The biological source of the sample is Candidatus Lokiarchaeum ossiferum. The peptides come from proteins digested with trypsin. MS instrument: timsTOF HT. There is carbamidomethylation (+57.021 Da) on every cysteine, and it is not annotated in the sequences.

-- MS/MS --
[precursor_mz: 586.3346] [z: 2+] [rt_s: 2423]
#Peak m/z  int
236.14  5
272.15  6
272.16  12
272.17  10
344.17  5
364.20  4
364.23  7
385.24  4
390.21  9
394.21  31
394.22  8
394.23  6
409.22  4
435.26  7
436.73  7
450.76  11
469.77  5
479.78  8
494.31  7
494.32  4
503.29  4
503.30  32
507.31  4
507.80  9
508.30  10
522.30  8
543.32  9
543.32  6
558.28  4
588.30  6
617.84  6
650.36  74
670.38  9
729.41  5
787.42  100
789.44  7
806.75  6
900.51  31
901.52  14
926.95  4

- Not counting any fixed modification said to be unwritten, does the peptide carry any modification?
  No reportable modification.

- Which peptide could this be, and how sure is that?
  - SAILHFIQSR (0.99)

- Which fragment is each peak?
  390.21 is y3, 503.30 is y4, 650.36 is y5, 787.42 is y6, 394.22 is y6^2, 900.51 is y7, 450.76 is y7^2, 507.31 is y8^2, 272.16 is b3, 385.24 is b4, 522.30 is b5, 494.31 is a5

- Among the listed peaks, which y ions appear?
  y3, y4, y5, y6, y7 and y8.

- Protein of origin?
  VWFA domain-containing protein (NEF87_003043, A0ABY6HTT0), residues 16 to 25.